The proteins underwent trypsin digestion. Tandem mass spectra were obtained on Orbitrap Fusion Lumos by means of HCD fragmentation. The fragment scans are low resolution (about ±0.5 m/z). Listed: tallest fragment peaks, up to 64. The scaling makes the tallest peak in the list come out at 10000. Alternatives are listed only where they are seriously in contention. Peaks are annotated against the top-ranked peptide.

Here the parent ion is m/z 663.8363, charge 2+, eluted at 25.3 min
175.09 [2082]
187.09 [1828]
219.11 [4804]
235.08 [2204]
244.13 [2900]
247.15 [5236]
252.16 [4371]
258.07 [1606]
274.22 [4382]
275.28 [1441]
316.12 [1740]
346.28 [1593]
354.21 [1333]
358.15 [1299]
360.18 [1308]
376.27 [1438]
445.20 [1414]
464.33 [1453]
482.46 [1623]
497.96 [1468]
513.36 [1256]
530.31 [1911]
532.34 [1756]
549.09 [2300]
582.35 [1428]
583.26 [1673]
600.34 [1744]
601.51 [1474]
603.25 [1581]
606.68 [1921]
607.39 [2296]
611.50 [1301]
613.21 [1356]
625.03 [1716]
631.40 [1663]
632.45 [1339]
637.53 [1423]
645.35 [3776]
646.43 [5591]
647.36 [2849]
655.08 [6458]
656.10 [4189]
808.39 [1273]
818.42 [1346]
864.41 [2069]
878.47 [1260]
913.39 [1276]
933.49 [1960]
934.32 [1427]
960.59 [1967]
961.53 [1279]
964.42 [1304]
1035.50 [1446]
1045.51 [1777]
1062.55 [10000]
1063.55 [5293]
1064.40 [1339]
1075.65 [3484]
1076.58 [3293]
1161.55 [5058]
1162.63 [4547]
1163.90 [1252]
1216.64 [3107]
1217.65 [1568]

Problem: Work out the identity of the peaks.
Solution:
* 346.28 = y3
* 445.20 = y4
* 532.34 = y5
* 631.40 = y6
* 960.59 = y9
* 1075.65 = y10
* 252.16 = b2
* 583.26 = b5
* 235.08 = b2-NH3
* 864.41 = b8-H2O
* 964.42 = b9-NH3
* 1035.50 = b10-NH3
* 655.08 = precursor-H2O 2+
* 961.53 = y9 isotope

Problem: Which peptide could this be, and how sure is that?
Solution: NHDSEIVSVAQK
Confidence in the match: confident

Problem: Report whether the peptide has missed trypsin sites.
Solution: None were missed.

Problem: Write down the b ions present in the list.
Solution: b2 and b5.

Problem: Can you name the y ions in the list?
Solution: y3, y4, y5, y6, y9 and y10.